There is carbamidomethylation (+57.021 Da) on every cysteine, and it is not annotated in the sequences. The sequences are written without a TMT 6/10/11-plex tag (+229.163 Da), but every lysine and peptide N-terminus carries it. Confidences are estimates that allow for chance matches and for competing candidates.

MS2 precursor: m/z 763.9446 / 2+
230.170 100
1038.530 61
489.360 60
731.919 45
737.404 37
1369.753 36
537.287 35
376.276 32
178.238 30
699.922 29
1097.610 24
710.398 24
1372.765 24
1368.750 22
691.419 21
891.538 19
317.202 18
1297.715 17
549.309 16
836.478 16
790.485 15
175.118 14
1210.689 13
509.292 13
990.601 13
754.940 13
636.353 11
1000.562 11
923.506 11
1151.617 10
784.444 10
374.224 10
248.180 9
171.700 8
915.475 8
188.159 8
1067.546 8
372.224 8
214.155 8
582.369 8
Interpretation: SGYVTVSDIK
Probability: 0.99
Other possibilities: none
Formula: C63[13C]8H117N13[15N]2O21; Calculated mass: 1525.8758 Da; Mass error: -0.7 ppm; Bonds covered: 9 of 9; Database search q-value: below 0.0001; Protein's organism: Felis catus
Peak identities:
230.17,cleaved tag
1038.53,b8
489.36,y2
737.40,b5
537.29,b3
376.28,y1
691.42,y4
891.54,y6
317.20,b1
836.48,b6
790.49,y5
1210.69,y9
509.29,a3
990.60,y7
754.94,p-H2O^2
636.35,b4
923.51,b7
1151.62,b9
374.22,b2

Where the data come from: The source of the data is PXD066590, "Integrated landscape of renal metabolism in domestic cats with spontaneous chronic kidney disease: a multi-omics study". This one is from Felis catus. Experimental condition: material: kidney cortex. Proteolytic enzyme: trypsin. Mass spectrometer used: Orbitrap Fusion Lumos.